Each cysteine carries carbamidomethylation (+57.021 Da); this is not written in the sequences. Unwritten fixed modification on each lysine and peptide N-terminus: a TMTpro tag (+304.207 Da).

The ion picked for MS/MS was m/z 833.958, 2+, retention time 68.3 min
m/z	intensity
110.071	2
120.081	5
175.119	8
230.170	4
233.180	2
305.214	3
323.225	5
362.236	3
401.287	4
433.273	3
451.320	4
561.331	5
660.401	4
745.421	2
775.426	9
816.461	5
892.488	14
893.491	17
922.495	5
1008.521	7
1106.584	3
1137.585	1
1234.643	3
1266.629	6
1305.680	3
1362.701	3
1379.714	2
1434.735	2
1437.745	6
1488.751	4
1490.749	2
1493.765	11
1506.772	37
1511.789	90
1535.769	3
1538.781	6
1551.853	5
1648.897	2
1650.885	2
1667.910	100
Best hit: GAQVDFSQELIR 99%
PTMs: only the fixed ones
Chemical formula: C67[13C]7H120N18[15N]2O23
Theoretical neutral mass: 1665.9011 Da
Explained intensity: 21%
Protein: Iron-sulfur cluster assembly 2 homolog, mitochondrial (Isca2, A0A8I5ZSL2)
Protein positions: 118-129
Observed mass: 1665.901 Da
Order taken from the database: S7-Q8
Marked peaks: 120.081 immonium F, 175.119 y1, 305.214 cleaved tag, 362.236 b1, 401.287 y3, 433.273 b2, 561.331 b3, 660.401 b4, 745.421 y6, 775.426 b5, 892.488 y7, 922.495 b6, 1106.584 y9, 1137.585 b8, 1234.643 y10, 1266.629 b9, 1305.680 y11, 1379.714 b10

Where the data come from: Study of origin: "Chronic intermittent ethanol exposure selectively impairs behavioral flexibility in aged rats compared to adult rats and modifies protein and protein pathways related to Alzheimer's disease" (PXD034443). Species of origin: Rattus norvegicus. Conditions of this sample: material: hippocampus; time: young adult (8 weeks old at start); tmt mix: ethanol gavage and water gavage rats; fraction: 21. Proteins were subjected to digestion with trypsin. Data were collected on Q Exactive HF.